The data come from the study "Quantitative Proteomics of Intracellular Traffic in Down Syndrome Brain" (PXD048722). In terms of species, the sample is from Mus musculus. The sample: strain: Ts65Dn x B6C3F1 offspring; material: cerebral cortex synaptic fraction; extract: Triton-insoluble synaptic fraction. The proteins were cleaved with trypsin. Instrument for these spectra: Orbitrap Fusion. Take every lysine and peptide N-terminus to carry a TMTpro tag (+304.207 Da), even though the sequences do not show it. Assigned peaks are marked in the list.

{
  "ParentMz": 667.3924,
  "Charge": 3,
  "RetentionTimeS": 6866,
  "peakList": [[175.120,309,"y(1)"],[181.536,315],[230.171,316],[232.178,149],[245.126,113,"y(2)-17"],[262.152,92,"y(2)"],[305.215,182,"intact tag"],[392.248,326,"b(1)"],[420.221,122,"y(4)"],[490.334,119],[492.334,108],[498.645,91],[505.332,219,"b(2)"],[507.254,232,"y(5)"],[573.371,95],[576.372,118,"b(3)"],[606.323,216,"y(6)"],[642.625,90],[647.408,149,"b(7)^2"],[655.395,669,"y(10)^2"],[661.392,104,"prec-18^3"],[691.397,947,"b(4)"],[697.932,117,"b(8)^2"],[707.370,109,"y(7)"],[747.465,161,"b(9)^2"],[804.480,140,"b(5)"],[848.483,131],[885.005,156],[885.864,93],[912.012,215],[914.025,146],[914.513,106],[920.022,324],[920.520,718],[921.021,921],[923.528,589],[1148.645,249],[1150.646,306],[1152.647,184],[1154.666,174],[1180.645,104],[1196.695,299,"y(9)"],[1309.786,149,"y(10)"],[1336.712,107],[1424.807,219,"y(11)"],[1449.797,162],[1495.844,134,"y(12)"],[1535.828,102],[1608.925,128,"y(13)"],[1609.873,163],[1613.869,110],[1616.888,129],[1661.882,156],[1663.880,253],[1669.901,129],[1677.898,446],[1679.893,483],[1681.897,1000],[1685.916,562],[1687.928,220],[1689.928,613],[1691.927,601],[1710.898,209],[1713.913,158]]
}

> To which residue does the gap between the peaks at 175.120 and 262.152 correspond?
A residue mass of 87.032, that of serine (S), matches the observed gap of 87.032.

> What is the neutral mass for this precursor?
1999.155 Da = 3 × (m/z − 1.00728).

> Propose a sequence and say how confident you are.
1. SLADIGKTVSSASR (99%)

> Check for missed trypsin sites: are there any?
1 altogether: after K7.

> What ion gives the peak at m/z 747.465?
Identity of m/z 747.465: b(9)^2 - the first 9 residues (SLADIGKTV), charge 2+.